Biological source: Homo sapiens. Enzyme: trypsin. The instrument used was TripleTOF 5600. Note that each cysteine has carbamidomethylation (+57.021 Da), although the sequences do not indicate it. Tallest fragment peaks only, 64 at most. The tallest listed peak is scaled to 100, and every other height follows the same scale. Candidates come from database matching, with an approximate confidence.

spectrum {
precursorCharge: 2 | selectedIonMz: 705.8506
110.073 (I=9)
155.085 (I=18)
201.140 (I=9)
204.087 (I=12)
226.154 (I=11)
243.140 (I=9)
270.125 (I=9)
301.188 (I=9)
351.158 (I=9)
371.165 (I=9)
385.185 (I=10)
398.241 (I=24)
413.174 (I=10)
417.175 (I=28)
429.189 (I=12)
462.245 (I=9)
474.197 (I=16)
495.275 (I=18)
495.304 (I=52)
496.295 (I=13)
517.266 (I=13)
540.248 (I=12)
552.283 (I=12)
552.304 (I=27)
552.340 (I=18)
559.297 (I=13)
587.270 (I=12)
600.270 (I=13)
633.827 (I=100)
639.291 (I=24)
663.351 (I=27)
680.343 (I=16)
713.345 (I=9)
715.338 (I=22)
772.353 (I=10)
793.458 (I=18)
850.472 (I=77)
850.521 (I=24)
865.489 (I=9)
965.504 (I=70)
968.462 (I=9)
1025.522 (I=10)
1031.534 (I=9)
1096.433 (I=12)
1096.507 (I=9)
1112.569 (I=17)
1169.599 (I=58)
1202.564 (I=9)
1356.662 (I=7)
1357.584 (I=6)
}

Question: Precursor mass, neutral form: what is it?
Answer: It is 1409.687 Da, since (m/z − 1.00728) × 2 gives that value.

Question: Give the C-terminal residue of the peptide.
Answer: Lysine, written K.

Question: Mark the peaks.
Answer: 301.188 y3; 398.241 y4; 552.304 y6; 793.458 y8; 850.472 y9; 965.504 y10; 1112.569 y11; 1169.599 y12; 633.827 y13^2; 226.154 y2-H2O; 663.351 y7-NH3; 417.175 internal PGFD; 474.197 internal PGFDG

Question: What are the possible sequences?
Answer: GSPGFDGIQGPPGPK (confidence 99%)

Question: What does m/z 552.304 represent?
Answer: For m/z 552.304, the assignment is y6: the last 6 residues (GPPGPK), charge 1+.

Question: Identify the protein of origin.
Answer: Collagen alpha-1(VI) chain (COL6A1, P12109), residues 347 to 361.

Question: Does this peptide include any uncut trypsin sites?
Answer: Count: 0.

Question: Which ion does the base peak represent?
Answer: The signal at m/z 633.827 corresponds to y13^2, namely the last 13 residues (PGFDGIQGPPGPK), charge 2+.